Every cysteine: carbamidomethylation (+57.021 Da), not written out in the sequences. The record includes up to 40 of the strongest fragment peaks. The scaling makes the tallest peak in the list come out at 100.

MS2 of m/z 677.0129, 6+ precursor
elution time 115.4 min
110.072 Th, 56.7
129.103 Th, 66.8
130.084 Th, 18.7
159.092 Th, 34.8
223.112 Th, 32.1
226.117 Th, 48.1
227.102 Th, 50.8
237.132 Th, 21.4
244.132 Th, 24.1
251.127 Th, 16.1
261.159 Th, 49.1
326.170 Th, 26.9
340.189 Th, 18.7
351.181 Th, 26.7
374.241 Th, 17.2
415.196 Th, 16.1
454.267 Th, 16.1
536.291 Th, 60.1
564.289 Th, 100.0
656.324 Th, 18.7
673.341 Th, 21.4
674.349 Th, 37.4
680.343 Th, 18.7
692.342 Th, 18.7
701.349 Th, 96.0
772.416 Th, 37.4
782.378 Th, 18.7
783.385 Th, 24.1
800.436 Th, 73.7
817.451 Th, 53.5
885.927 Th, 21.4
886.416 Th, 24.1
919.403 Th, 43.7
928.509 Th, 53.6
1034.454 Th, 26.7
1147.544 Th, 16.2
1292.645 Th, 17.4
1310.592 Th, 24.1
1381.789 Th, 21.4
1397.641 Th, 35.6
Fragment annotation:
110.072 → imm. H
129.103 → y1-H2O
130.084 → y1-NH3
159.092 → imm. W
227.102 → int. PE
237.132 → b2-NH3
244.132 → y2-NH3
261.159 → y2
326.170 → int. PLD
340.189 → int. PEL
351.181 → b5 2+
374.241 → y3
415.196 → int. ERE
454.267 → int. KPLD
564.289 → b4
701.349 → b5
772.416 → int. PYFHVK
783.385 → b6-NH3
800.436 → b6
885.927 → y14 2+
886.416 → y7-NH3
928.509 → b7
1292.645 → y10
1381.789 → b11
Putative IDs:
1. RPYFHVKPLDKPELENWHSYLDFIEREEDINK	0.90
PTMs: none | Calculated monoisotopic mass: 4056.0170 Da | Error: +4.1 ppm | Explained intensity: 65% | Bonds covered: 9 of 31 | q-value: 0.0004 | Residues whose order the peaks leave open: R1-F4, P8-K11, P12-H18, S19-D22, F23-D29, N31-K32

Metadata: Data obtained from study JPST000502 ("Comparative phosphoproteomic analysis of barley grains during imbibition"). Sample details: organism: Hordeum vulgare; strain: Golden Promise; material: embryo; extract: phosphopeptide enrichment (HAMMOC, titania). The sample was digested using trypsin. The peptides were measured on TripleTOF 5600.